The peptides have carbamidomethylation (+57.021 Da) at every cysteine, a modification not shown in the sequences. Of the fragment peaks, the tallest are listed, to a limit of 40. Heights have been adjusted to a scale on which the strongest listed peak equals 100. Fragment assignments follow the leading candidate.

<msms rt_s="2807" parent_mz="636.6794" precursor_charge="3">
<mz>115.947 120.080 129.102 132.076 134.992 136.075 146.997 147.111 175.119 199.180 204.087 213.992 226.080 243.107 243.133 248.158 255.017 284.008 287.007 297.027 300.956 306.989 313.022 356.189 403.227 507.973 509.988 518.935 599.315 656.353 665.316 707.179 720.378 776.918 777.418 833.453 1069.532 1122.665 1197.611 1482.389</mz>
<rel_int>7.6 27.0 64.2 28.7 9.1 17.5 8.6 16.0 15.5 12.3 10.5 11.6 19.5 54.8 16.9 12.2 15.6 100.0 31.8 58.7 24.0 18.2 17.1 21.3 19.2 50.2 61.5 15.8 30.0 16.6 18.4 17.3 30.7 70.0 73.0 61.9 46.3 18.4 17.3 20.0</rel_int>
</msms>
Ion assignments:
mz,ion
175.12,y1 +R
403.23,y3 +VE
665.32,y5 +FD
1069.53,y8 +FEK
1197.61,y9 +K
599.32,y9++
720.38,y11++ +EL
776.92,y12++ +I
833.45,y13++ +L
243.11,b2 +NQ
356.19,b3 +L
226.08,b2-NH3
120.08,immonium F
777.42,y12++ M+1
Best candidate: NQLIELKFEKFDVER (almost certain, 99%)
Mods: none
Precursor mass error: +0.6 ppm
Matched intensity: 43%
Backbone bonds with an ion: 8 of 14
Protein: Procollagen C-endopeptidase enhancer 2 (PCOLCE2, Q9UKZ9)
Protein positions: 190-204
Order taken from the database: N1-Q2, E5-L6, F8-K10, F11-D12, V13-E14

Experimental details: Sample from Homo sapiens. Enzymatic digestion was performed using trypsin. The technique used to fragment the peptides was HCD.